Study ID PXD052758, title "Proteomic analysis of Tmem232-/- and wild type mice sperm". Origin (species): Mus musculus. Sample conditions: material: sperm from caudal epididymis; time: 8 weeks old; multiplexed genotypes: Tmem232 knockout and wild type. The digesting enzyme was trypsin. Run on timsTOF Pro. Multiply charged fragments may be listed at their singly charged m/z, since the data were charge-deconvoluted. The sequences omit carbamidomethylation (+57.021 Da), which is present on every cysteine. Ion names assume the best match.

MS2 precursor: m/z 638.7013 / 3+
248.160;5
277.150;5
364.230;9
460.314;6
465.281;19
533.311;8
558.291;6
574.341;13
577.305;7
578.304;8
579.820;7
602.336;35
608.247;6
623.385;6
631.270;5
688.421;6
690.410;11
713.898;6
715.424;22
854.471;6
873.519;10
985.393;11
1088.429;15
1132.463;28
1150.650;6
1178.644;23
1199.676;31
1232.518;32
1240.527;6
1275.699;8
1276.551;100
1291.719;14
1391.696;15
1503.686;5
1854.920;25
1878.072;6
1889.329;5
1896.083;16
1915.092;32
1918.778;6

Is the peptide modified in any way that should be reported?
Negative.

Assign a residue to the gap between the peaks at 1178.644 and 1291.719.
The step is 113.075; leucine or isoleucine (L/I) has residue mass 113.084 and matches it.

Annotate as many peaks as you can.
y2 (248.160), y4 (460.314), b4 (465.281), a5 (574.341), internal-PTQHL (577.305), b5 (602.336), b6 (715.424), y7 (873.519), a10 (1150.650), b10 (1178.644), y10 (1199.676), b11 (1291.719)

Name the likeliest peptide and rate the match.
1) HTLLHIPTQHLYIVTK (99%)